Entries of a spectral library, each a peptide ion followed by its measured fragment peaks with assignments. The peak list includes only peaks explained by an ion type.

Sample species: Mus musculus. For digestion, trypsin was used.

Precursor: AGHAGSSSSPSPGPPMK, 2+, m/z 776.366
266.123 4 b3
337.164 2 b4
349.184 2 int PGPP
626.329 9 y6
742.316 1 b9
767.342 3 parent-H2O++
810.419 1 y8
897.441 2 y9
1080.452 1 b13
1158.533 3 y12
1215.559 7 y13
1286.592 3 y14
1423.667 9 y15
1551.715 100 parent
Reliability: near certain

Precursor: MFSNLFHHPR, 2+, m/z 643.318
251.119 4 a2
272.173 22 y2
347.181 6 y5++
409.228 46 y3
460.739 5 y7++
462.233 7 int FSNL
504.262 10 y8++
546.290 30 y4
577.803 5 y9++
593.275 16 b5
634.312 14 parent-H2O++
634.803 5 parent-NH3++
693.358 28 y5
806.433 25 y6
849.411 13 a7
877.404 13 b7
903.466 6 y7-NH3
920.480 15 y7
1007.509 43 y8
1014.461 5 b8
1154.591 18 y9
1285.623 100 parent
Reliability: near certain

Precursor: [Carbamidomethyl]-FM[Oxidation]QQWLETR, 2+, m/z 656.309
352.134 7 b2
404.160 9 int M[Oxidation]QQ
405.205 26 y3
429.210 12 int WLE
452.191 14 a3
480.193 16 b3
518.295 38 y4
544.249 5 b4-CH4SO
608.246 17 b4
647.790 5 parent-NH3++
704.374 94 y5
832.431 46 y6
843.412 12 b6-CH4SO
960.483 100 y7
1107.528 6 y8
Reliability: very likely

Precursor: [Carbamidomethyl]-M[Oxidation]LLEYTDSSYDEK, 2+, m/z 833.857
258.146 19 y2-H2O
290.154 22 a2
318.147 26 b2
431.229 19 b3
496.274 47 b4-CH4SO
560.270 100 b4
641.279 53 y5
666.291 16 y11-H2O++
723.327 19 b5
728.310 45 y6
731.836 12 y12++
825.349 35 parent-NH3++
843.344 14 y7
921.385 13 b7-H2O
944.382 84 y8
1107.436 75 y9
1236.499 50 y10
1349.576 66 y11
1462.639 10 y12
Reliability: very likely